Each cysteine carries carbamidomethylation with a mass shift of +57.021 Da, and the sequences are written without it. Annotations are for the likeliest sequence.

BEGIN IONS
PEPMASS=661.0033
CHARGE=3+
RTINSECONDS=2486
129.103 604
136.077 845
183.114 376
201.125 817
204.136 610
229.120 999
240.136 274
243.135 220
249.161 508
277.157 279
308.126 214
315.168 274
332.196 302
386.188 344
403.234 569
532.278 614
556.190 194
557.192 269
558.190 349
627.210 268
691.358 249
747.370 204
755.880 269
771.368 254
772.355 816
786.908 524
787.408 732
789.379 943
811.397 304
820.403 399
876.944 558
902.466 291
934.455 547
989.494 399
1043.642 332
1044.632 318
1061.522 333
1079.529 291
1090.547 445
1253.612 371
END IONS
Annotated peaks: 204.136 = y2 +GK, 332.196 = y3 +Q, 403.234 = y4 +A, 532.278 = y5 +E, 789.379 = y7 +QE, 902.466 = y8 +L, 989.494 = y9 +S, 1090.547 = y10 +T, 1253.612 = y11 +Y, 691.358 = y12²⁺ +K, 755.880 = y13²⁺ +E, 820.403 = y14²⁺ +E, 876.944 = y15²⁺ +I, 934.455 = y16²⁺ +D, 229.120 = b2 +LD, 1079.529 = b9, 129.103 = y1-H2O, 315.168 = y3-NH3, 771.368 = y7-H2O, 772.355 = y7-NH3, 386.188 = y7-H2O²⁺, 747.370 = y13-NH3²⁺, 811.397 = y14-H2O²⁺, 1061.522 = b9-H2O, 201.125 = a2, 243.135 = int(IE), 136.077 = imm. Y
Putative IDs:
1. LDIEEKYTSLQEEAQGK 99%
Modified residues: none
Elemental formula: C85H137N21O33
Theoretical neutral mass: 1979.9688 Da
Cleavages seen: 14 of 16
Precursor neutral mass: 1979.988 Da
Order not fixed by the main ion series: Q11-E12, G16-K17

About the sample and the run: Taxonomy: Homo sapiens. The enzyme used for digestion was trypsin. The fragmentation method was HCD.